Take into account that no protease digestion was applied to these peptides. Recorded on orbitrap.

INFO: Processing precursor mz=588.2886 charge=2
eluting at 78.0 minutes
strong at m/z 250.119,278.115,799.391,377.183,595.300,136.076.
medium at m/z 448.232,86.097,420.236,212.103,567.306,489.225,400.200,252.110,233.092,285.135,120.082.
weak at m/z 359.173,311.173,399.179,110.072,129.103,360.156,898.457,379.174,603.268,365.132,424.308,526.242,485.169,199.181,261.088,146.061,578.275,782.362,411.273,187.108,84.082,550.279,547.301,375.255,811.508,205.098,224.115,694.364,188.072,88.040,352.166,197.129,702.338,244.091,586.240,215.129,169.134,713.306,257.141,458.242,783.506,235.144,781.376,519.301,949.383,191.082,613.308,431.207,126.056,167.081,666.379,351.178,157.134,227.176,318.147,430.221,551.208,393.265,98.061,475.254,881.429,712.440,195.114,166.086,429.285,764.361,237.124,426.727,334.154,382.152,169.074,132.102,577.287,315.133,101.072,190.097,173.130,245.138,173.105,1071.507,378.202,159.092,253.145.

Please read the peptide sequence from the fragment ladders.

Neutral precursor mass: 1174.563 Da, from m/z 588.2886 at charge 2+.

From the C-terminus, the y series, with water plus one proton (19.018) as its origin:
y1 205.098: +186.080 = W
y2 352.166: +147.068 = F
y3 489.225: +137.059 = H
y4 603.268: +114.043 = N
y5 702.338: +99.070 = V
y6 799.391: +97.053 = P
y7 898.457: +99.066 = V
Going from the last y ion to the whole peptide (MH+): 277.11 = possibly N + Y

From a start of one proton (1.007), the b ions read from the N-terminal end:
b2 278.115: +277.108 = possibly N + Y
b3 377.183: +99.068 = V

Together the steps give <gap 277.108>VPVNHFW, with each open stretch written as its mass.

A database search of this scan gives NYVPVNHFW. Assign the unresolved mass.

277.108: NY, 277.106 by calculation
The peptide's calculated mass is 1174.556 Da.

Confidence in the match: confident
Annotation:
110.072  Imm-H
120.082  Imm-F
136.076  Imm-Y
159.092  Imm-W
169.134  internal VP-CO
197.129  internal VP
205.098  y1
224.115  internal NH-CO
250.119  a2
252.110  internal NH
257.141  internal HF-CO
261.088  b2-NH3
278.115  b2
285.135  internal HF
311.173  internal PVN
334.154  y2-H2O
351.178  internal VNH
352.166  y2
359.173  b3-H2O
360.156  b3-NH3
377.183  b3
399.179  internal NHF
400.200  y6^2
448.232  internal PVNH
489.225  y3
586.240  y4-NH3
595.300  internal PVNHF
603.268  y4
702.338  y5
782.362  y6-NH3
799.391  y6
881.429  y7-NH3
898.457  y7